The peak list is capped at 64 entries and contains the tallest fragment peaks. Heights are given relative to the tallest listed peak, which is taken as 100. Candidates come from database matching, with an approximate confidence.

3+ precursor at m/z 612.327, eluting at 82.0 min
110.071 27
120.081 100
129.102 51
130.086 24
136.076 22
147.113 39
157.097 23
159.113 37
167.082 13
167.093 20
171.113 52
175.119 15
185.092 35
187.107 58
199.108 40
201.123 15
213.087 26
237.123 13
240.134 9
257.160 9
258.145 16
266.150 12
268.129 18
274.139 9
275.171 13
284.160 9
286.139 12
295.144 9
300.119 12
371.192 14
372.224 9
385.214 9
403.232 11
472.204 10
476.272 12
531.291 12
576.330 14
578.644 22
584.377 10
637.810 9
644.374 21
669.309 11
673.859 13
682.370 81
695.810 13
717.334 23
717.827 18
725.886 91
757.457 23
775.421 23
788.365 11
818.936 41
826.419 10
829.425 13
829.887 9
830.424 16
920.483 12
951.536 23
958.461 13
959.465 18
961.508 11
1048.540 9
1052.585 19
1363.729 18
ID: TPSVSPDVTH[+57.0215]LLQQQK [0.90]
Calculated mass: 1833.9585 Da | Share of listed intensity explained: 70% | Taxon: Bos taurus
Interpreted peaks:
725.89 y12²⁺
682.37 y11²⁺
187.11 internal SV
171.11 a2
129.10 y1-H2O
818.94 y14²⁺
199.11 b2
147.11 y1
159.11 internal SV-CO
185.09 internal PS
110.07 immonium H
213.09 internal PD
130.09 y1-NH3
757.46 y6
157.10 internal PS-CO
775.42 y13²⁺
951.54 y7
578.64 y15³⁺
644.37 y5
1052.59 y8
268.13 b3-H2O
1363.73 y11
258.15 a3
201.12 internal VT
576.33 y9²⁺
371.19 internal PSVS
673.86 y11-NH3²⁺
167.08 internal PS-H2O
275.17 y2
476.27 y7²⁺
531.29 y4
266.15 y4²⁺
286.14 b3
300.12 internal SPD
403.23 y3
257.16 y2-H2O
284.16 internal PSV
274.14 internal SVS

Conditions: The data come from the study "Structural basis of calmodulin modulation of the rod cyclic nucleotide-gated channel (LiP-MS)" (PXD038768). The biological material was derived from Bos taurus. Recorded for this sample: material: rod outer segment membranes. Enzyme: trypsin. Precursors were fragmented using HCD; instrument: Orbitrap Exploris 480.